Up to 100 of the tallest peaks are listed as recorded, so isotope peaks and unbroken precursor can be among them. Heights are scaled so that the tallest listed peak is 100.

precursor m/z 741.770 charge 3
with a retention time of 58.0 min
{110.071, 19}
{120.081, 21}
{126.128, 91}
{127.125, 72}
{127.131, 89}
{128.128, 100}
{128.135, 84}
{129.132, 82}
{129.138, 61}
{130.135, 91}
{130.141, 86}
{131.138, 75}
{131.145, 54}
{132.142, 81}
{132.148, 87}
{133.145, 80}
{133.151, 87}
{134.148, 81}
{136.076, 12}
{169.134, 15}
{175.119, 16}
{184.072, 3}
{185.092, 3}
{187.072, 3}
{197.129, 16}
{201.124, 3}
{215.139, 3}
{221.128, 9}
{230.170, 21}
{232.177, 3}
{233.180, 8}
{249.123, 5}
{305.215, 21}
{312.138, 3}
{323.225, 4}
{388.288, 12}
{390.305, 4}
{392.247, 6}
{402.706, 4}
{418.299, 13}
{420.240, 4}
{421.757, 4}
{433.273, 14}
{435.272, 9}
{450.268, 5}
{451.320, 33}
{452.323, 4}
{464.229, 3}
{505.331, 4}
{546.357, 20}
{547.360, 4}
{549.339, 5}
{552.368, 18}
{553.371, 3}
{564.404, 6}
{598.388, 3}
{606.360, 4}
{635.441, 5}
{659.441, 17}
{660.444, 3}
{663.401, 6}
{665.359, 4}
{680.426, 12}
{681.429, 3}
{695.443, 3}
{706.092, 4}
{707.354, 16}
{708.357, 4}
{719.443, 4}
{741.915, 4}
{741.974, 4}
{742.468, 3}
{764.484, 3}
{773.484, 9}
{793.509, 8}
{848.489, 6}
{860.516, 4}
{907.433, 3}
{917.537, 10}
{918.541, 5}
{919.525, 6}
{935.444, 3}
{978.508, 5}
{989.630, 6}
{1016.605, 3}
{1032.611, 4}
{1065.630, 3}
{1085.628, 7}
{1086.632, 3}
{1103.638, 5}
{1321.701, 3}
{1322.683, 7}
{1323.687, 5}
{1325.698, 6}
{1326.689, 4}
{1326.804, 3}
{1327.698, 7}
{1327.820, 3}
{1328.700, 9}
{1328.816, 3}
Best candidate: (tmtpro)-QLLNSGVSMPVIQTK(tmtpro)
Confidence in the match: 0.99
Not ruled out: -
Mods: a TMTpro tag on the N-terminus and a TMTpro tag on K15
Chemical formula: C86[13C]14H173N21[15N]4O28S
Theoretical neutral mass: 2222.2954 Da
Explained intensity: 80%
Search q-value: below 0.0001
Source protein: Nucleolus and neural progenitor protein (NEPRO, Q6NW34)
Observed mass: 2222.288 Da
Marked peaks: tag reporter at 126.128, tag reporter at 127.125, tag reporter at 127.131, tag reporter at 128.128, tag reporter at 128.135, tag reporter at 129.132, tag reporter at 129.138, tag reporter at 130.135, tag reporter at 130.141, tag reporter at 131.138, tag reporter at 131.145, tag reporter at 132.142, tag reporter at 132.148, tag reporter at 133.145, tag reporter at 133.151, tag reporter at 134.148, whole tag at 305.215, b1 at 433.273, y1 at 451.320, y1 isotope at 452.323, b2 at 546.357, b2 isotope at 547.360, y2 at 552.368, y2 isotope at 553.371, b3 at 659.441, b3 isotope at 660.444, y3-NH3 at 663.401, y3 at 680.426, y3 isotope at 681.429, b4 at 773.484, y4 at 793.509, b5 at 860.516, b6 at 917.537, b6 isotope at 918.541, y6 at 989.630, b7 at 1016.605, b8-H2O at 1085.628, b8-H2O isotope at 1086.632, b8 at 1103.638

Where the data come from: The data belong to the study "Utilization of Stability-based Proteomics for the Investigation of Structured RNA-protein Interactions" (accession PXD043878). The biological source of the sample is Homo sapiens. Experimental condition: strain: LNCaP; material: nuclear lysate. Protease used: trypsin. How were the spectra acquired? On Orbitrap Exploris 480, using HCD.